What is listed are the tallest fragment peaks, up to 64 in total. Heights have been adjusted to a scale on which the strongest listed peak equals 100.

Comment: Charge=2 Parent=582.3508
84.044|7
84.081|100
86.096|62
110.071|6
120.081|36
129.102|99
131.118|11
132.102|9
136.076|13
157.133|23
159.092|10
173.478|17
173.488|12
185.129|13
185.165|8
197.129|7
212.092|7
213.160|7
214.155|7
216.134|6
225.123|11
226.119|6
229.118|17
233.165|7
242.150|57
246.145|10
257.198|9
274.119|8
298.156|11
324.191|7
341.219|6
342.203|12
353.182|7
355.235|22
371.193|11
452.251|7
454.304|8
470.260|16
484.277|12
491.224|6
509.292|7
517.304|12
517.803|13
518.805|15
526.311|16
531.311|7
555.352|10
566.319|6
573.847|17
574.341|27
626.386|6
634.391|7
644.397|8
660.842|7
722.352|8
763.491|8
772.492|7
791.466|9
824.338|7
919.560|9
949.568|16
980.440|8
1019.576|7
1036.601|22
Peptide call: KSWKKIFNL (0.90)
Molecular formula: C57H90N14O12 | Monoisotopic mass: 1162.6863 Da | Share of listed intensity explained: 29% | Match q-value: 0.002 | From protein: Structural maintenance of chromosomes protein 4 (SMC4, Q9NTJ3) | Residues the ladder does not order: K1-S2, W3-K4, K5-F7
Peak labels: 132.10: y1 +L, 246.15: y2 +N, 634.39: y5 +KIF, 216.13: b2 +KS, 229.12: y2-NH3, 509.29: y8-H2O++, 573.85: p-NH3++, 84.08: immonium K-NH3, 86.10: immonium L/I, 120.08: immonium F, 159.09: immonium W

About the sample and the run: The sample was sourced from Homo sapiens. Experimental condition: run type: fraction series; strain: SK-N-MC expressing HLA-A*02:01; material: cells; health: Ewing sarcoma; treatment: interferon gamma; dose: 100 IU/mL; time: 24 h; extract: HLA class I peptides (bb7.2 immunoprecipitation); fraction: 6. Sample preparation did not include digestion with a protease. Which instrument and fragmentation? Orbitrap Fusion and HCD.